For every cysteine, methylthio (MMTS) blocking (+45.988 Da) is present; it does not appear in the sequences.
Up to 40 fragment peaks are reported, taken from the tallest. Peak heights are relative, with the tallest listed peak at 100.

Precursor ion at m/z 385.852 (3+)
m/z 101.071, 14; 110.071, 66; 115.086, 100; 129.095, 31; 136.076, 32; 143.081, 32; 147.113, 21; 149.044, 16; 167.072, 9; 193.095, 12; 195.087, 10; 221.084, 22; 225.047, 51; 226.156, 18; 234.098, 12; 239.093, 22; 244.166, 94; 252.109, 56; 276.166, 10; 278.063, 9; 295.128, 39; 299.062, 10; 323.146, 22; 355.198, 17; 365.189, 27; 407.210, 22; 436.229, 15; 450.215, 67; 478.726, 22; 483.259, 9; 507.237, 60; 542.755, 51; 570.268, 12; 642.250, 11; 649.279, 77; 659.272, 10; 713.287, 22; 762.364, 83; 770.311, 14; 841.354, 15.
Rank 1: AAGGHLCQQPK
Match confidence: confident
Alternative assignments: n/a
Theoretical neutral mass: 1154.5325 Da; Protein: Mucin-5B (MUC5B, Q9HC84); Protein positions: 1535-1545; Residues the ladder does not order: C7-Q9
Peak labels: 115.086 a2 | 244.166 y2 | 762.364 y6 | 649.279 y5 | 450.215 y7^2+ | 110.071 immonium H | 507.237 y9^2+ | 252.109 int. GGH | 542.755 y10^2+ | 143.081 b2 | 323.146 int. AGGH | 478.726 y8^2+ | 147.113 y1 | 226.156 y2-H2O | 355.198 y3-NH3 | 101.071 immonium Q | 195.087 int. GH | 483.259 y4-NH3 | 278.063 int. CQ

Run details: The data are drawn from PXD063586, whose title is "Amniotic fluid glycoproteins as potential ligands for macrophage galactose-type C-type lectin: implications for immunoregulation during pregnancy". Sample origin: Homo sapiens. The sample was digested using trypsin. Acquisition instrument: Orbitrap Exploris 480.